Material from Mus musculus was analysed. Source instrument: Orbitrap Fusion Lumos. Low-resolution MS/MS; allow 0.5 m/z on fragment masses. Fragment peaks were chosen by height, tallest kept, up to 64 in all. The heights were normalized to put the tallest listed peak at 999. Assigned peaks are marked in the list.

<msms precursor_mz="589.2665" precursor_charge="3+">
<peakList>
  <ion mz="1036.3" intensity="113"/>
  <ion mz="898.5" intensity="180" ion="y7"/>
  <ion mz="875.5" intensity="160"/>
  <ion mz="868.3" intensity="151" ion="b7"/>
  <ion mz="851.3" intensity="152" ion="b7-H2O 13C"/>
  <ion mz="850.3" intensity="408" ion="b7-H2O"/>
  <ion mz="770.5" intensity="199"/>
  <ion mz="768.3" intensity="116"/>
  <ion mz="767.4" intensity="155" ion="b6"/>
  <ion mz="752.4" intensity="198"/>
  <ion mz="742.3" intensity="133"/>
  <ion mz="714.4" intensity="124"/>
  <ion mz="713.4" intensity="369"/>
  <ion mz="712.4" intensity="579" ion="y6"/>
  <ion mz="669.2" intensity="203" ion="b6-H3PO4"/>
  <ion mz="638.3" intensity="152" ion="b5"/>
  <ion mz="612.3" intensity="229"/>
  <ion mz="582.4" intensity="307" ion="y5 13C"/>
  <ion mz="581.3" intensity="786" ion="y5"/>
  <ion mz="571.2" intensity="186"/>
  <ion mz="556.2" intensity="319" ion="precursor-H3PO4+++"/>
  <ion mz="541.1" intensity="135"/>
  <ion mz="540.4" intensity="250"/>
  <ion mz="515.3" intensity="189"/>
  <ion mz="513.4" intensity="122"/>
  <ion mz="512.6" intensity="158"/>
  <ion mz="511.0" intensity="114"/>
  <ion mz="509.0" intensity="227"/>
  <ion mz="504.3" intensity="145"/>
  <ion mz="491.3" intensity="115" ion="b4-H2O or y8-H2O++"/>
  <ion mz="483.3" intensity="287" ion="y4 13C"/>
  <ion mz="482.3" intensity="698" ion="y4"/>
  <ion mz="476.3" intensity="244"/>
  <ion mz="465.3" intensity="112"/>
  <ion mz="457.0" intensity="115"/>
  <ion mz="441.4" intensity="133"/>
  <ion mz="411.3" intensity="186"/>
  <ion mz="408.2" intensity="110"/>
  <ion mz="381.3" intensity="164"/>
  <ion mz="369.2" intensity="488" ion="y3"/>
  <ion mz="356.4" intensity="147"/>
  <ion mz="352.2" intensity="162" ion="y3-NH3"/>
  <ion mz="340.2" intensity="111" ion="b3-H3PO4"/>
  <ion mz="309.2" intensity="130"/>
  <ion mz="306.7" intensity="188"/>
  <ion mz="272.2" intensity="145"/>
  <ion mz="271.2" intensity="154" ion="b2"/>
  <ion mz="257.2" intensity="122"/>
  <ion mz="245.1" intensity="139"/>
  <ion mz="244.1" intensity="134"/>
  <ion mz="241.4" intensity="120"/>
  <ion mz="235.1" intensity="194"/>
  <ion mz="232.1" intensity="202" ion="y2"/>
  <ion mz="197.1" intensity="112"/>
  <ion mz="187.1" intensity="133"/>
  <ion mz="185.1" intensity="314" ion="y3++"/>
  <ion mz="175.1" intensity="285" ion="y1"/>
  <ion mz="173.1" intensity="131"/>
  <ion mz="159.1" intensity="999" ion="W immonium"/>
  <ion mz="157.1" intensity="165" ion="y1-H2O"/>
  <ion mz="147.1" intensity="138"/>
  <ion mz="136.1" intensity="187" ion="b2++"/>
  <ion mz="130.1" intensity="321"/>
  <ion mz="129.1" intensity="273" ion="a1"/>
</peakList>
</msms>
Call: RNS[+79.9663]AEETWMVIHGR [99%]
Calculated monoisotopic mass: 1764.7767 Da
Protein's organism: Mus musculus
Observed mass: 1764.778 Da
Residues the ladder does not order: R1-N2, S3-E5